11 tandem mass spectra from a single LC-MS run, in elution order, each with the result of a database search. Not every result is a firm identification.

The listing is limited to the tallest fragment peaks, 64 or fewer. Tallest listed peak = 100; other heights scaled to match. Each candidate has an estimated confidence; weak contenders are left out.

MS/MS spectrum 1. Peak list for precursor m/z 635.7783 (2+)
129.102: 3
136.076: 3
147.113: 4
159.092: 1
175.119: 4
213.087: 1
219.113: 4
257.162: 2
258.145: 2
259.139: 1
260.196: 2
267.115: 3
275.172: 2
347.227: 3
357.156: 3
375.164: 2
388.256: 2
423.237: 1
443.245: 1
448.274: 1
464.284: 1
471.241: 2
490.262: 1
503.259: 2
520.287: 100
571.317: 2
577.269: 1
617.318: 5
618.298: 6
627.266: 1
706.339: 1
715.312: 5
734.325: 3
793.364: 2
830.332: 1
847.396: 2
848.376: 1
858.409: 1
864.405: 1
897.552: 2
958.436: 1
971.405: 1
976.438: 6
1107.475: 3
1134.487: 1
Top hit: YMELNQHADK plus a sodium ion in place of a proton (+21.982 Da), site not determined
Match confidence: about even, 40%
Also possible: another sequence or form - about even, 60%
Fragment matches:
| m/z | ion |
|---|---|
| 976.44 | y8 |
| 147.11 | y1 |
| 267.12 | a2 |
| 136.08 | imm Y |
| 129.10 | y1-H2O |
| 1107.48 | y9 |
| 847.40 | y7 |
| 958.44 | y8-H2O |
| 627.27 | parent-NH3^2 |

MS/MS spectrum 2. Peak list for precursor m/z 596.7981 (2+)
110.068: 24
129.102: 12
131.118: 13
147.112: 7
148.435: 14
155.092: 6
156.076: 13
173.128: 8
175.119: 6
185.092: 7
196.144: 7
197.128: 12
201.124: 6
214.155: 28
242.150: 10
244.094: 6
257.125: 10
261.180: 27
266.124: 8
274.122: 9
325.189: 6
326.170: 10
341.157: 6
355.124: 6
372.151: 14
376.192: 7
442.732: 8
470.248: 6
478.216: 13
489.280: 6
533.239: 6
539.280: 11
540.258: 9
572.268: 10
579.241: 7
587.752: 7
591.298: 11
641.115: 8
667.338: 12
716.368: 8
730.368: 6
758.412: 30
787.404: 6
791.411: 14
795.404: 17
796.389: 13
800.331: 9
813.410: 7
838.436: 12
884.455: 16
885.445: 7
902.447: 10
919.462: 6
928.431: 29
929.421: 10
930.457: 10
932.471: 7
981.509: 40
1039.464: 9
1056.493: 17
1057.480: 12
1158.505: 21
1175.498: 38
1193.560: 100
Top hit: LC[+57.0215]QSILHNAH
Match confidence: highly likely, 90%
Also possible: n/a
Chemical formula: C50H81N17O15S; Explained intensity: 10%; Cleavages seen: 7 of 9; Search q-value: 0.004
Fragment matches:
| m/z | ion |
|---|---|
| 791.41 | y7 |
| 478.22 | y4 |
| 156.08 | y1 |
| 591.30 | y5 |
| 902.45 | y8-NH3 |
| 274.12 | b2 |
| 540.26 | y9^2 |
| 341.16 | y3 |

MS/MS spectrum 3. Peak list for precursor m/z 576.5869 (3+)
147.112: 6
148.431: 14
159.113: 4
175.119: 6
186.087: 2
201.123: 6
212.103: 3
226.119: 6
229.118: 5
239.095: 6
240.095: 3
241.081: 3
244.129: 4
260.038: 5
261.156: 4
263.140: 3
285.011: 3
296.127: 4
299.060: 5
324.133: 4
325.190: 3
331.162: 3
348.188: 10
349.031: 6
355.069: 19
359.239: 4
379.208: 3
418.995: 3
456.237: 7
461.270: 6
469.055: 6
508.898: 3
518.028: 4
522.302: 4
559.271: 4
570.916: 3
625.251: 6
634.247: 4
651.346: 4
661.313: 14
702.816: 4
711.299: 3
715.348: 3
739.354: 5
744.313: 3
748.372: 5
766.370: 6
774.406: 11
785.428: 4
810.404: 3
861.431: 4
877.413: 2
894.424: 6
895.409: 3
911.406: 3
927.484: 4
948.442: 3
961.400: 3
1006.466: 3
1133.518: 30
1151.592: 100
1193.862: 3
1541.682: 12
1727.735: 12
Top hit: GEHTEAEGGVYDISNK, carrying a sodium ion in place of a proton (+21.982 Da) at an undetermined site
Match confidence: highly likely, 90%
Also possible: n/a
Fragment matches:
| m/z | ion |
|---|---|
| 1541.68 | y14 |
| 348.19 | y3 |
| 625.25 | b6 |
| 147.11 | y1 |
| 461.27 | y4 |
| 739.35 | y6 |
| 261.16 | y2 |
| 634.25 | b12^2 |
| 702.82 | y13^2 |
| 244.13 | y2-NH3 |
| 559.27 | y5-NH3 |
| 324.13 | b3 |
| 570.92 | parent-NH3^3 |
| 331.16 | y3-NH3 |

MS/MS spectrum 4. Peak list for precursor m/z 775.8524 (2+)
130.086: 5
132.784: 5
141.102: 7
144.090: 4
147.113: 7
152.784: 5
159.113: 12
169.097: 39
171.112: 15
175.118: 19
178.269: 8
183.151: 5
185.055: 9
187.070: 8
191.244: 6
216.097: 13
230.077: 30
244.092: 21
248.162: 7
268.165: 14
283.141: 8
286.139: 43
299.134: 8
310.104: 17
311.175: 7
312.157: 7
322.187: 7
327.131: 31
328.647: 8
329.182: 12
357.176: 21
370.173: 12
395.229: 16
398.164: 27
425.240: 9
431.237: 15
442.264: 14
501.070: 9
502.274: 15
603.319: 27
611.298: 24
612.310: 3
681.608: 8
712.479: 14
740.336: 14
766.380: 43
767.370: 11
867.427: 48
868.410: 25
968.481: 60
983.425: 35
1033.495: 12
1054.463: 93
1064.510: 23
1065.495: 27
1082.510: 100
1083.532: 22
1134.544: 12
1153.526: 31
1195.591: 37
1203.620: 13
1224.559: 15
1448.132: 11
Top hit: DNPAVADQESEFTK
Match confidence: almost certain, 99%
Also possible: n/a
Chemical formula: C65H99N17O27; Explained intensity: 39%; Cleavages seen: 11 of 13; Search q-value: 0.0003
Fragment matches:
| m/z | ion |
|---|---|
| 1054.46 | y9 |
| 286.14 | internal VAD |
| 983.43 | y8 |
| 1153.53 | y10 |
| 327.13 | b3 |
| 230.08 | b2 |
| 398.16 | b4 |
| 868.41 | y7 |
| 611.30 | y5 |
| 357.18 | internal AVAD |
| 310.10 | b3-NH3 |
| 395.23 | y3 |
| 1224.56 | y11 |
| 268.17 | internal PAV |
| 740.34 | y6 |
| 370.17 | a4 |
| 299.13 | a3 |
| 283.14 | internal NPA |
| 147.11 | y1 |
| 248.16 | y2 |
| 130.09 | y1-NH3 |

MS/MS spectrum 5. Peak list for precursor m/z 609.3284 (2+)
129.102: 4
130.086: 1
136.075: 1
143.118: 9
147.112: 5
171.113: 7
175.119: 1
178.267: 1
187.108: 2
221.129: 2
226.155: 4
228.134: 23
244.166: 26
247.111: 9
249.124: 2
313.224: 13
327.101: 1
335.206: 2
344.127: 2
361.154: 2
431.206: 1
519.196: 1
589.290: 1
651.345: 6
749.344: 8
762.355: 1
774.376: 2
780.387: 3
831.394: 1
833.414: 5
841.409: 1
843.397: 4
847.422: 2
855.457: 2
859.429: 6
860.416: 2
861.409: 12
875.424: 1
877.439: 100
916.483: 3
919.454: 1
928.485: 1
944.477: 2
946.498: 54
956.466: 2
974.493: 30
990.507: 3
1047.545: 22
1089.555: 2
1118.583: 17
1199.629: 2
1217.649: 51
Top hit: VAGIPEGGASLPK with a sodium ion in place of a proton (+21.982 Da) (unlocalised)
Match confidence: highly likely, 90%
Also possible: n/a
Fragment matches:
| m/z | ion |
|---|---|
| 877.44 | y9 |
| 946.50 | a11 |
| 1217.65 | parent |
| 974.49 | b11 |
| 244.17 | y2 |
| 228.13 | b3 |
| 1047.55 | y11 |
| 1118.58 | y12 |
| 861.41 | b10 |
| 143.12 | a2 |
| 171.11 | b2 |
| 859.43 | y9-H2O |
| 147.11 | y1 |
| 833.41 | a10 |
| 129.10 | y1-H2O |
| 226.16 | y2-H2O |
| 843.40 | b10-H2O |
| 780.39 | y8 |
| 860.42 | y9-NH3 |
| 774.38 | b9 |
| 130.09 | y1-NH3 |
| 589.29 | b6 |

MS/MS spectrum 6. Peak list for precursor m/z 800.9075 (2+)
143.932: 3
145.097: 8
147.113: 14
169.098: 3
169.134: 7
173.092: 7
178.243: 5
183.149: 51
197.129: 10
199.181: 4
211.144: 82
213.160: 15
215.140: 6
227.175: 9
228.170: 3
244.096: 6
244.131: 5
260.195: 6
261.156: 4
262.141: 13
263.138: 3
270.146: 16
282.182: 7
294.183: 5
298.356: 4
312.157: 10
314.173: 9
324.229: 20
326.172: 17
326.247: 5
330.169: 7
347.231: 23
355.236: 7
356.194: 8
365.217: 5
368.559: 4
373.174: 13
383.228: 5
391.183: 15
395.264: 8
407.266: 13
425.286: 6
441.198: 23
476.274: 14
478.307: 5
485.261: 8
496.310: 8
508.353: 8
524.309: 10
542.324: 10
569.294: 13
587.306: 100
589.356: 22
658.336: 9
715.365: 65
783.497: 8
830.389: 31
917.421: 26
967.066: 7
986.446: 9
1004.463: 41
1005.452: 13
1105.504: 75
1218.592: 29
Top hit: TAPLLTSSN[+0.9840]GAPVEDK
Match confidence: almost certain, 99%
Also possible: n/a
Chemical formula: C68H113N17O27; Explained intensity: 76%; Cleavages seen: 13 of 15; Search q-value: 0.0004
Fragment matches:
| m/z | ion |
|---|---|
| 587.31 | y5 |
| 211.14 | internal PL |
| 1105.50 | y11 |
| 715.37 | y7 |
| 183.15 | internal PL-CO |
| 1004.46 | y10 |
| 830.39 | y8 |
| 1218.59 | y12 |
| 917.42 | y9 |
| 441.20 | internal PVED |
| 324.23 | internal PLL |
| 326.17 | internal PVE |
| 270.15 | b3 |
| 391.18 | y3 |
| 147.11 | y1 |
| 262.14 | y2 |
| 373.17 | y3-H2O |
| 569.29 | y5-H2O |
| 197.13 | internal PV |
| 227.18 | internal LL |
| 658.34 | y6 |
| 986.45 | y10-H2O |
| 395.26 | internal APLL |
| 145.10 | a2 |
| 496.31 | b5 |
| 282.18 | internal APL |
| 355.24 | a4 |
| 169.13 | internal PV-CO |
| 173.09 | b2 |
| 215.14 | internal LT |
| 478.31 | b5-H2O |
| 383.23 | b4 |
| 244.13 | y2-H2O |
| 365.22 | b4-H2O |
| 199.18 | internal LL-CO |
| 169.10 | internal AP |

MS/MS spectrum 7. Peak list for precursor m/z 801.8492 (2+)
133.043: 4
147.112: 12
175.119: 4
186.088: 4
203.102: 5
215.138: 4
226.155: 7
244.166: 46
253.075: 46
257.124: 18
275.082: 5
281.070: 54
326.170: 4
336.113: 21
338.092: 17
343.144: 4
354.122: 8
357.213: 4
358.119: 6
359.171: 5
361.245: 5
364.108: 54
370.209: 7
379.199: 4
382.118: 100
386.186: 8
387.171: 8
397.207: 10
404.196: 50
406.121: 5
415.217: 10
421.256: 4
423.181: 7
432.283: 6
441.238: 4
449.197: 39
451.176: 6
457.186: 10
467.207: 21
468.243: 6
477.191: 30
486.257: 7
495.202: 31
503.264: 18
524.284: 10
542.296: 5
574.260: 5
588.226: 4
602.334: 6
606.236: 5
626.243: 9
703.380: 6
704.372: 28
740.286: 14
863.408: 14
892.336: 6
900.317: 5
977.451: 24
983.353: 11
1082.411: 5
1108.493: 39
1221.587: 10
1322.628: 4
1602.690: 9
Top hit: C[+39.9949]HTIMNC[+57.0215]TVVC[+57.0215]PK
Match confidence: more likely than not, 75%
Also possible: another sequence or form - less likely, 25%
Fragment matches:
| m/z | ion |
|---|---|
| 382.12 | b3 |
| 281.07 | b2 |
| 364.11 | b3-H2O |
| 404.20 | y3 |
| 253.08 | a2 |
| 244.17 | y2 |
| 1108.49 | y9 |
| 495.20 | b4 |
| 477.19 | b4-H2O |
| 977.45 | y8 |
| 467.21 | a4 |
| 503.26 | y4 |
| 740.29 | b6 |
| 863.41 | y7 |
| 147.11 | y1 |
| 983.35 | b8-H2O |
| 1221.59 | y10 |
| 626.24 | b5 |
| 1602.69 | parent |
| 354.12 | a3 |
| 387.17 | y3-NH3 |
| 386.19 | y3-H2O |
| 226.16 | y2-H2O |
| 703.38 | y6 |
| 602.33 | y5 |
| 406.12 | internal MNC[+57.0215] |
| 275.08 | internal NC[+57.0215] |
| 900.32 | b7 |
| 1322.63 | y11 |
| 133.04 | imm C(cam) |
| 215.14 | internal TI |

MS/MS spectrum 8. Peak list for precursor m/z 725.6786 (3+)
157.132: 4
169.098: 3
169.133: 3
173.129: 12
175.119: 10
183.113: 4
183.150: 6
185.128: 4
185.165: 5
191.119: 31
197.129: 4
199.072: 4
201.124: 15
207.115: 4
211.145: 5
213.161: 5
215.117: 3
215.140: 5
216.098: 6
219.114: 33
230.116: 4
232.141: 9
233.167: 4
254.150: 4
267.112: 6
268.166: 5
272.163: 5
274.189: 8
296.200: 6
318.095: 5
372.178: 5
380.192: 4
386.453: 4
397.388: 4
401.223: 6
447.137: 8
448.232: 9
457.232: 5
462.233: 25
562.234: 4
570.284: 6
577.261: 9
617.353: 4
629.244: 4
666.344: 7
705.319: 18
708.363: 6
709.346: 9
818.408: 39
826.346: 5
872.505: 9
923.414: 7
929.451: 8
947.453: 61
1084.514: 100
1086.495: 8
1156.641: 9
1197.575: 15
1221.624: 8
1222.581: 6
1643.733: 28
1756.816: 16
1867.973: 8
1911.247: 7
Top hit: FALSLSDDEIHELQDSE[+14.0157]GR
Match confidence: highly likely, 85%
Also possible: another sequence or form - less likely, 15%
Chemical formula: C92H143N25O36; Explained intensity: 69%; Cleavages seen: 12 of 18; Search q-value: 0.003
Fragment matches:
| m/z | ion |
|---|---|
| 1084.51 | y9 |
| 947.45 | y8 |
| 818.41 | y7 |
| 219.11 | b2 |
| 191.12 | a2 |
| 1643.73 | y14 |
| 462.23 | y4 |
| 705.32 | y6 |
| 1756.82 | y15 |
| 1197.58 | y10 |
| 201.12 | internal LS |
| 173.13 | internal LS-CO |
| 175.12 | y1 |
| 232.14 | y2 |
| 577.26 | y5 |
| 447.14 | internal SDDE |
| 929.45 | y8-H2O |
| 401.22 | b4-H2O |
| 267.11 | internal HE |
| 318.10 | internal SDD |
| 272.16 | internal ALS |
| 185.13 | internal AL |
| 183.11 | internal LS-H2O |
| 380.19 | internal EIH |
| 254.15 | internal ALS-H2O |
| 215.12 | y2-NH3 |

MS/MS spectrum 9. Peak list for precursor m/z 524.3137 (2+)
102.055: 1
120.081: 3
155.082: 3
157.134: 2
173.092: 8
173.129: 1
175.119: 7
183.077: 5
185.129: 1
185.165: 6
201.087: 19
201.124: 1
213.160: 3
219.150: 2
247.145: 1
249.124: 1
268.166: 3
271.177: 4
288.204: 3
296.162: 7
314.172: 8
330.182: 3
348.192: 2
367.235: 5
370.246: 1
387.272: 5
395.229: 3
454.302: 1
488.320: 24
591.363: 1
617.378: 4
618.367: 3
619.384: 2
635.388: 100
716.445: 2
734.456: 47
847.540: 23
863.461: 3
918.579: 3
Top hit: not identified

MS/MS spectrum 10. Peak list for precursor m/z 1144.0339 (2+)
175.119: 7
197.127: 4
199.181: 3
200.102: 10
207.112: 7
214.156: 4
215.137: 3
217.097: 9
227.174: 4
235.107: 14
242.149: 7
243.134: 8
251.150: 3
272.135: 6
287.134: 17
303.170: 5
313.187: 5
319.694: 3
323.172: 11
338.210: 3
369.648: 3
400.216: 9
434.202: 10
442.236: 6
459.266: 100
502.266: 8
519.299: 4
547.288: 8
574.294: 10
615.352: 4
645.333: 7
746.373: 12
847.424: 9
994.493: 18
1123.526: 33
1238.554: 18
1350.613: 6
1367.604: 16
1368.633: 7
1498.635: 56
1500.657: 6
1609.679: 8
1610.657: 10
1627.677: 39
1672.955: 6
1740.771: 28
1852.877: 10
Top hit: FSAQLLEMEDEFTTAN[+0.9840]GLNR
Match confidence: almost certain, 99%
Also possible: n/a
Chemical formula: C98H151N25O36S; Explained intensity: 86%; Cleavages seen: 15 of 19; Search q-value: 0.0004
Fragment matches:
| m/z | ion |
|---|---|
| 459.27 | y4 |
| 1498.64 | y13 |
| 1627.68 | y14 |
| 1123.53 | y10 |
| 1740.77 | y15 |
| 994.49 | y9 |
| 1238.55 | y11 |
| 287.13 | internal SAQ |
| 1367.60 | y12 |
| 235.11 | b2 |
| 746.37 | y7 |
| 574.29 | y5 |
| 434.20 | b4 |
| 200.10 | internal AQ |
| 1610.66 | y14-NH3 |
| 217.10 | b2-H2O |
| 847.42 | y8 |
| 400.22 | internal SAQL |
| 547.29 | b5 |
| 243.13 | internal LE |
| 1609.68 | y14-H2O |
| 645.33 | y6 |
| 207.11 | a2 |
| 175.12 | y1 |
| 242.15 | internal QL |
| 272.14 | y2-NH3 |
| 442.24 | y4-NH3 |
| 313.19 | internal AQL |
| 227.17 | internal LL |
| 214.16 | internal QL-CO |
| 199.18 | internal LL-CO |
| 215.14 | internal LE-CO |

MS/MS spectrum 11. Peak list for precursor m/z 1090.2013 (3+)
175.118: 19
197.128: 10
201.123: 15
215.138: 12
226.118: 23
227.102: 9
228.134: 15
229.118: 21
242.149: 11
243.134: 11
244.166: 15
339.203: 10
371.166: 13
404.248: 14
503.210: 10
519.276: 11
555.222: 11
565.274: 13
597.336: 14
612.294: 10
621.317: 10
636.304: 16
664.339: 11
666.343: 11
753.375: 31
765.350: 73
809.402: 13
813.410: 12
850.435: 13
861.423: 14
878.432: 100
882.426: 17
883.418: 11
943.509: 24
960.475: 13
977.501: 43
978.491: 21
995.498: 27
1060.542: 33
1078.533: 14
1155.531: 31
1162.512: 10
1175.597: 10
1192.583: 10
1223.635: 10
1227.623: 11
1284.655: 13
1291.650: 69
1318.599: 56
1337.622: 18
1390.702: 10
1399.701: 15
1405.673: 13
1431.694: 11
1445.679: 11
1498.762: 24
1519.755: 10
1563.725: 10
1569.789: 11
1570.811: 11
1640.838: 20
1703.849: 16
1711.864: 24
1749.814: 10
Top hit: HNAELAEIVTNVGGLDAMIYC[+57.0215]LESFDSGIK with an M+2 precursor
Match confidence: almost certain, 99%
Also possible: n/a
Chemical formula: C142H224N36O48S2; Explained intensity: 56%; Cleavages seen: 17 of 29; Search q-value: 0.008
Fragment matches:
| m/z | ion |
|---|---|
| 878.43 | b8 |
| 765.35 | b7 |
| 1291.65 | b12 |
| 1318.60 | y11 |
| 977.50 | b9 |
| 1060.54 | b10-H2O |
| 753.38 | y7 |
| 1155.53 | y10 |
| 995.50 | y9 |
| 229.12 | internal LD |
| 882.43 | y8 |
| 636.30 | b6 |
| 201.12 | internal VT |
| 228.13 | internal GGL |
| 404.25 | y4 |
| 1078.53 | b10 |
| 850.44 | a8 |
| 960.48 | b9-NH3 |
| 565.27 | b5 |
| 215.14 | internal EL-CO |
| 519.28 | y5 |
| 1431.69 | y12 |
| 243.13 | internal EL |
| 666.34 | y6 |
| 1192.58 | b11 |

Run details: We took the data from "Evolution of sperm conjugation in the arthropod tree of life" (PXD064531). Conditions of this sample: organism: Cuerna striata; material: spermatostyles (pooled from several males); extract: SDS-PAGE gel slice, in-gel tryptic digest; fraction: gel slice 3. Enzymatic digestion was performed using trypsin. The mass spectrometer used for acquisition was Orbitrap Fusion Lumos.